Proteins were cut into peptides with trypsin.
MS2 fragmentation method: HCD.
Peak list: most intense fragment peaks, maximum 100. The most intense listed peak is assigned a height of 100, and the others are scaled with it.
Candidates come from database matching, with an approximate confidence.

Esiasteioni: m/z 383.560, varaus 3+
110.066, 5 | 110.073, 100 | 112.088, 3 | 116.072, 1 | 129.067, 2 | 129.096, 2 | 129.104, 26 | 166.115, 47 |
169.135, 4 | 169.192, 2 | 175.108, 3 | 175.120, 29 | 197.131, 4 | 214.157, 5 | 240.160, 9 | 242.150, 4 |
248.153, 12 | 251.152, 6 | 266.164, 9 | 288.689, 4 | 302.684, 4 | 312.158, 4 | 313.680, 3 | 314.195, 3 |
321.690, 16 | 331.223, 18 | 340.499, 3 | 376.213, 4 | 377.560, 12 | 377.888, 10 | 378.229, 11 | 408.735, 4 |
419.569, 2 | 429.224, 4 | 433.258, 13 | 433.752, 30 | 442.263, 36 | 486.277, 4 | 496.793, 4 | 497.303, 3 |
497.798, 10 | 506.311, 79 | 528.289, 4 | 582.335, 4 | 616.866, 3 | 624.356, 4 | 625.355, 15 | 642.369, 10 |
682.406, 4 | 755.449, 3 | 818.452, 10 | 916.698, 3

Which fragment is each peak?
110.07 immonium H
112.09 immonium R-NH3
166.12 y2(2+)
169.14 internal-PV-CO
175.12 y1
197.13 internal-PV
214.16 internal-QL-CO
242.15 internal-QL
248.15 b2-H2O
266.16 b2
302.68 b5(2+)
312.16 internal-PVD
314.20 y2-NH3
321.69 y5(2+)
331.22 y2
376.21 b3-H2O
377.56 precursor-H2O(3+)
377.89 precursor-NH3(3+)
378.23 y6(2+)
429.22 y3-NH3
433.26 y7-H2O(2+)
433.75 y7-NH3(2+)
442.26 y7(2+)
497.30 y8-H2O(2+)
497.80 y8-NH3(2+)
506.31 y8(2+)
528.29 y4-NH3
624.36 y5-H2O
625.36 y5-NH3
642.37 y5
755.45 y6
818.45 b7

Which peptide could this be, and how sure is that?
#1 HKQLPVDRR: 90%

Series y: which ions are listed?
y1, y2, y5, y6, y7 and y8.

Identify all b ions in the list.
b2, b5 and b7.